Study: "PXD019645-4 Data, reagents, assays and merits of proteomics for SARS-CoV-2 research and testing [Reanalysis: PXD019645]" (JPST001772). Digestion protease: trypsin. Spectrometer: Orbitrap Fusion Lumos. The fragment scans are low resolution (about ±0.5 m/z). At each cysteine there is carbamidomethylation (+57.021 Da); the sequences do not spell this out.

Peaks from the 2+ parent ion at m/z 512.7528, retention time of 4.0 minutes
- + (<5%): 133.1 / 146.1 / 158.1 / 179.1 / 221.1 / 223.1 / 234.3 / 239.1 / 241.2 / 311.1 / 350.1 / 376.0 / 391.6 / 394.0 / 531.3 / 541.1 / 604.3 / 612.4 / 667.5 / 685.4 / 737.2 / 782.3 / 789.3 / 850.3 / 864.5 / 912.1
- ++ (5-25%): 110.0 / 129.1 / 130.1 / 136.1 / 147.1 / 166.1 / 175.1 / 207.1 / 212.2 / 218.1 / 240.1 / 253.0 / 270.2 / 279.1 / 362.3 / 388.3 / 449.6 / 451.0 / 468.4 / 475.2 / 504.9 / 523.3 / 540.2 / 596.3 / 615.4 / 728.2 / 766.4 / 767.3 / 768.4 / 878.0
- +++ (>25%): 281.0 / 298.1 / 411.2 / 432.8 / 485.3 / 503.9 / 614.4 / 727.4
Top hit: CHLEPNVR [very high, 99%]
Mods: only the fixed ones; Calculated mass: 1023.4920 Da; Mass error: -0.9 ppm; Explained intensity: 61%; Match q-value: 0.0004; Residues whose order the peaks leave open: N6-V7
Assigned peaks: y6 727.4, y4 485.3, b2 298.1, y5 614.4, parent-H2O^2 503.9, y7^2 432.8, b3 411.2, y1 175.1, immonium H 110.0, a2 270.2, b4 540.2, y3 388.3, y5-H2O 596.3, y5 iso1 615.4, y7 864.5, y1-NH3 158.1, a1 133.1, b4 iso1 541.1